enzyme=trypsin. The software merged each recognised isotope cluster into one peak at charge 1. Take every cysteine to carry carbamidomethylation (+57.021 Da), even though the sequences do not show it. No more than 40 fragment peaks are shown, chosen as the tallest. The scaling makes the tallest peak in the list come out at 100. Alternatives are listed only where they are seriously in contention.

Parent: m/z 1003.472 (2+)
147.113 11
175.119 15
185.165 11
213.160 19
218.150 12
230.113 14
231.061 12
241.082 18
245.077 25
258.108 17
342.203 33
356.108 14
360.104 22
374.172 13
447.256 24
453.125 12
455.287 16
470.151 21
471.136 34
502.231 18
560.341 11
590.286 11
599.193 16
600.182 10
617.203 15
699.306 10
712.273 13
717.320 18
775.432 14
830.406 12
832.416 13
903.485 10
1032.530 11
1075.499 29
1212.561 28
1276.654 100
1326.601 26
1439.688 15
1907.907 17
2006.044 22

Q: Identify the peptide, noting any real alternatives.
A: QEDDELPFEQSQITQAK - 99%

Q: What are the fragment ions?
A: 1276.654 -> y11 | 471.136 -> b4-NH3 | 245.077 -> int ED | 447.256 -> y4 | 360.104 -> int EDD | 470.151 -> b4-H2O | 502.231 -> int PFEQ | 241.082 -> b2-NH3 | 717.320 -> int PFEQSQ | 258.108 -> b2 | 599.193 -> b5-H2O | 617.203 -> b5 | 775.432 -> y7 | 230.113 -> a2 | 356.108 -> b3-NH3 | 374.172 -> int PFE | 712.273 -> b6-H2O | 218.150 -> y2 | 231.061 -> int DD | 1032.530 -> y9 | 560.341 -> y5 | 147.113 -> y1 | 600.182 -> b5-NH3 | 903.485 -> y8

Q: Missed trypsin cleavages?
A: Zero.

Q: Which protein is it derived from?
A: SWI/SNF-related matrix-associated actin-dependent regulator of chromatin subfamily A containing DEAD/H box 1 homolog (LOC118269232, A0A9R0D4N5, Spodoptera frugiperda), residues 551 to 567 (shared; other genes: 1).

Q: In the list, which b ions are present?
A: b2 and b5.